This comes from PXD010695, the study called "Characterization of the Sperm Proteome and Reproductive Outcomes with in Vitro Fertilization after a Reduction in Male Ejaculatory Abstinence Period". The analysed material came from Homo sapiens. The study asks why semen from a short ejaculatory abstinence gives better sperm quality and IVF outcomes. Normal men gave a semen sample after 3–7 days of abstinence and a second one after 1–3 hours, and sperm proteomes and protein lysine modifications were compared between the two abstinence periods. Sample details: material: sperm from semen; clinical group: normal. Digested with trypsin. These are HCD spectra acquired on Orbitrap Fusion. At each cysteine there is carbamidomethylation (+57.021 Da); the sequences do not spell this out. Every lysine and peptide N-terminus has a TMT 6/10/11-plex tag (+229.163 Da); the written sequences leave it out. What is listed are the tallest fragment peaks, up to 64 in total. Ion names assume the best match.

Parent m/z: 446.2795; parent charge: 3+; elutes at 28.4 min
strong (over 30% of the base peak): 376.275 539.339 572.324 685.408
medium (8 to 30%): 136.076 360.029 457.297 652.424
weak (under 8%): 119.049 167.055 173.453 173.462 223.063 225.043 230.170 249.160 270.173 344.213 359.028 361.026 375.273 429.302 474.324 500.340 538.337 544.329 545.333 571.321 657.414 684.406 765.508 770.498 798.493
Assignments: y1+ +K at 376.275; y2+ +Y at 539.339; y2++ at 270.173; y3+ +L at 652.424; y4+ +L at 765.508; b1+ +N at 344.213; b2+ +L at 457.297; b3+ +D at 572.324; b4+ +L at 685.408; b5+ +L at 798.493; a2+ at 429.302; a3+ at 544.329; a4+ at 657.414; a5+ at 770.498; Imm-Y at 136.076; cleaved tag at 230.170
Best match: NLDLLYK, high, 99%
Molecular formula: C57[13C]8H107N11[15N]2O16 | Calculated monoisotopic mass: 1335.8168 Da | Error: -0.1 ppm | Explained intensity: 89% | From protein: Cytoplasmic dynein 1 light intermediate chain 2 (DYNC1LI2, O43237)